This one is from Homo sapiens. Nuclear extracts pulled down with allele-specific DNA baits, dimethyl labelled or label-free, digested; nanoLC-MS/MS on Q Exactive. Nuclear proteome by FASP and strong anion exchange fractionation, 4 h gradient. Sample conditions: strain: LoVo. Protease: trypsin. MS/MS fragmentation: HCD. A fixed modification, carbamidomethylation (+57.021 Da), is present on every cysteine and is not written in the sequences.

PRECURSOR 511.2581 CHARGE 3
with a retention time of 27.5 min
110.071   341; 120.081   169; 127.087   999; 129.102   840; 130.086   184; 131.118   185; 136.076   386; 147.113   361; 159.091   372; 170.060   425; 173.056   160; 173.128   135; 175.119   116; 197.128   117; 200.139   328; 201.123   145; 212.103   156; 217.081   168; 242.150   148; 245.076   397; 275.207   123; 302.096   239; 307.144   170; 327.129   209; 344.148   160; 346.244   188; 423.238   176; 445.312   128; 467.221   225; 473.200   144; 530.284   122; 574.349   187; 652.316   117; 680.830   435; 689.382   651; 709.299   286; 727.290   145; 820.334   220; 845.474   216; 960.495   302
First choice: (+43.01)-KGDEVDGVDEVAKK
Estimated confidence: firm
Molecular formula: C63H106N18O26
Precursor error: -0.1 ppm
Explained intensity: 48%
Backbone bonds with an ion: 11 of 13
Protein: Poly [ADP-ribose] polymerase 1 (PARP1, P09874)
Taxon: Homo sapiens
Marked peaks:
129.102: y1-H2O
689.382: y6
680.830: y13++
147.113: y1
960.495: y9
302.096: internal-GDE
845.474: y8
327.129: b3-NH3
346.244: y3
574.349: y5
130.086: y1-NH3
423.238: y8++
344.148: b6++
212.103: b2-NH3
727.290: b7-NH3
473.200: b4
445.312: y4
275.207: y2
530.284: y10++
652.316: y12++